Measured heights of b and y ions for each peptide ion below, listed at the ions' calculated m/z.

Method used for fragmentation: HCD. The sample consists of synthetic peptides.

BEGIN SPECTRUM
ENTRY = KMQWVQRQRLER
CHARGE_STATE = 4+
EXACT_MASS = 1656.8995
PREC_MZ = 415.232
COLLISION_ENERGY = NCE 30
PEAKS
> 699.889 1 "y10^2"
> 635.860 1 "y9^2"
> 574.281 1 "b4"
> 542.820 1 "y8^2"
> 510.609 100 "y11^3"
> 495.270 1 "b11^3"
> 493.286 1 "y7^2"
> 466.929 28 "y10^3"
> 424.242 4 "y9^3"
> 401.207 1 "b6^2"
> 362.216 1 "y8^3"
> 351.206 1 "y5^2"
> 329.193 1 "y7^3"
> 287.644 1 "b4^2"
> 260.143 1 "b2"
> 175.119 6 "y1"
END SPECTRUM

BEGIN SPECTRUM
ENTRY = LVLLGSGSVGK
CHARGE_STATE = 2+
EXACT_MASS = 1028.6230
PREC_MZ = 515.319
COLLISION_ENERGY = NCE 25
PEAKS
> 916.546 5 "y10"
> 826.503 1 "b9"
> 817.478 100 "y9"
> 704.394 47 "y8"
> 591.310 80 "y7"
> 534.288 8 "y6"
> 496.349 1 "b5"
> 458.777 2 "y10^2"
> 447.256 3 "y5"
> 439.328 8 "b4"
> 409.243 20 "y9^2"
> 390.235 1 "y4"
> 352.701 1 "y8^2"
> 326.244 40 "b3"
> 303.203 1 "y3"
> 213.160 65 "b2"
> 204.134 3 "y2"
> 147.113 1 "y1"
END SPECTRUM

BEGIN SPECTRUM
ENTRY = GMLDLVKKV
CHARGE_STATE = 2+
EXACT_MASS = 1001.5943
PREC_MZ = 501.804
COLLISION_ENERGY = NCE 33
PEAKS
> 885.523 6 "b8"
> 814.540 78 "y7"
> 701.456 100 "y6"
> 586.429 43 "y5"
> 530.264 14 "b5"
> 473.345 28 "y4"
> 417.180 24 "b4"
> 407.773 56 "y7^2"
> 374.276 88 "y3"
> 351.231 11 "y6^2"
> 302.153 13 "b3"
> 293.718 6 "y5^2"
> 246.181 58 "y2"
> 189.069 91 "b2"
> 118.086 31 "y1"
END SPECTRUM

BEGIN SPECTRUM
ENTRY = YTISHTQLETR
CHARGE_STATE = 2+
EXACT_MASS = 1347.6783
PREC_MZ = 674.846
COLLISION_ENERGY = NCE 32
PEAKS
> 1185.622 6 "y10"
> 1084.575 31 "y9"
> 1073.526 9 "b9"
> 971.490 100 "y8"
> 944.484 6 "b8"
> 884.458 55 "y7"
> 747.400 85 "y6"
> 703.341 7 "b6"
> 646.352 34 "y5"
> 602.293 6 "b5"
> 593.315 42 "y10^2"
> 542.791 35 "y9^2"
> 518.293 10 "y4"
> 486.249 56 "y8^2"
> 465.234 5 "b4"
> 442.733 36 "y7^2"
> 405.209 9 "y3"
> 276.167 58 "y2"
> 265.118 42 "b2"
> 175.119 16 "y1"
END SPECTRUM

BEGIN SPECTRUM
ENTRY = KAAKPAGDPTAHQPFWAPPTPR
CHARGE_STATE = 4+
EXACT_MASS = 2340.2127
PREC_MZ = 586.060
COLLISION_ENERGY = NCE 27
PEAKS
> 1273.665 3 "b13"
> 1068.562 14 "y9"
> 1008.547 2 "b11"
> 971.982 4 "y18^2"
> 971.510 3 "y8"
> 887.955 43 "b17^2"
> 887.937 43 "y16^2"
> 852.436 24 "b16^2"
> 824.441 23 "y7"
> 801.912 9 "y14^2"
> 759.397 37 "b15^2"
> 739.410 9 "b8"
> 738.380 7 "y21^3"
> 685.862 2 "b14^2"
> 648.323 2 "y18^3"
> 638.362 28 "y6"
> 637.336 33 "b13^2"
> 598.814 2 "y10^2"
> 592.306 19 "b17^3"
> 573.307 14 "b12^2"
> 568.627 19 "b16^3"
> 567.325 100 "y5"
> 534.785 11 "y9^2"
> 506.600 19 "b15^3"
> 504.777 2 "b11^2"
> 470.272 32 "y4"
> 457.577 7 "b14^3"
> 425.226 22 "b13^3"
> 399.271 5 "b4"
> 382.540 3 "b12^3"
> 370.208 10 "b8^2"
> 319.685 3 "y6^2"
> 284.166 80 "y5^2"
> 272.172 1 "y2"
> 235.640 3 "y4^2"
> 200.139 4 "b2"
> 175.119 2 "y1"
END SPECTRUM

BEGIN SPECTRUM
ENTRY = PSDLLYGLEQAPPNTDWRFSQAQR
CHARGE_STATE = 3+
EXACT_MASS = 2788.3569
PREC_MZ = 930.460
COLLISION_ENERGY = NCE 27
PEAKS
> 1346.659 7 "y23^2"
> 1303.143 8 "y22^2"
> 1245.630 4 "y21^2"
> 1189.088 21 "y20^2"
> 1187.594 10 "b11"
> 1132.546 78 "y19^2"
> 1116.557 5 "b10"
> 1078.554 10 "y8"
> 1051.014 88 "y18^2"
> 1022.503 17 "y17^2"
> 988.499 6 "b9"
> 965.961 39 "y16^2"
> 901.440 28 "y15^2"
> 859.456 5 "b8"
> 837.411 34 "y14^2"
> 801.892 100 "y13^2"
> 753.366 7 "y12^2"
> 746.372 8 "b7"
> 689.350 18 "b6"
> 647.818 2 "y10^2"
> 597.294 2 "y9^2"
> 539.781 22 "y8^2"
> 526.287 34 "b5"
> 413.203 49 "b4"
> 300.119 43 "b3"
> 185.092 5 "b2"
> 175.119 6 "y1"
END SPECTRUM

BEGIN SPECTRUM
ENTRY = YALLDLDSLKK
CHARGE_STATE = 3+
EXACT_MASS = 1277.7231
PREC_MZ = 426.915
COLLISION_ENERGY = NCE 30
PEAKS
> 931.546 53 "y8"
> 818.462 100 "y7"
> 703.435 32 "y6"
> 590.351 41 "y5"
> 576.303 7 "b5"
> 558.337 15 "y10^2"
> 522.819 26 "y9^2"
> 475.324 26 "y4"
> 466.277 39 "y8^2"
> 409.735 13 "y7^2"
> 388.292 8 "y3"
> 352.221 12 "y6^2"
> 348.192 11 "b3"
> 295.679 4 "y5^2"
> 275.208 19 "y2"
> 238.166 7 "y4^2"
> 235.108 46 "b2"
> 147.113 15 "y1"
END SPECTRUM

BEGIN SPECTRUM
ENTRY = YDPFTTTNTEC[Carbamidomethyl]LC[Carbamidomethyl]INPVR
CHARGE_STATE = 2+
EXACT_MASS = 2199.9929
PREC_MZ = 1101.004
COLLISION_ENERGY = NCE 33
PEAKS
> 1678.789 36 "y14"
> 1577.741 62 "y13"
> 1476.693 81 "y12"
> 1375.646 88 "y11"
> 1261.603 71 "y10"
> 1160.555 70 "y9"
> 1031.512 74 "y8"
> 961.959 42 "y16^2"
> 871.482 36 "y7"
> 826.362 6 "b7"
> 758.398 65 "y6"
> 725.314 7 "b6"
> 624.266 25 "b5"
> 598.367 25 "y5"
> 523.219 7 "b4"
> 485.283 77 "y4"
> 376.150 24 "b3"
> 371.240 100 "y3"
> 279.098 21 "b2"
> 274.187 4 "y2"
> 175.119 57 "y1"
END SPECTRUM

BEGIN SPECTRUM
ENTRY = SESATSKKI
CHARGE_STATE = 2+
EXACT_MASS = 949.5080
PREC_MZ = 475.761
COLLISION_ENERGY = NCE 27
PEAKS
> 863.483 3 "y8"
> 819.421 10 "b8"
> 734.441 100 "y7"
> 647.409 18 "y6"
> 576.372 23 "y5"
> 475.324 8 "y4"
> 432.245 7 "y8^2"
> 410.214 11 "b8^2"
> 367.724 34 "y7^2"
> 304.114 16 "b3"
> 260.197 13 "y2"
> 217.082 68 "b2"
> 132.102 7 "y1"
END SPECTRUM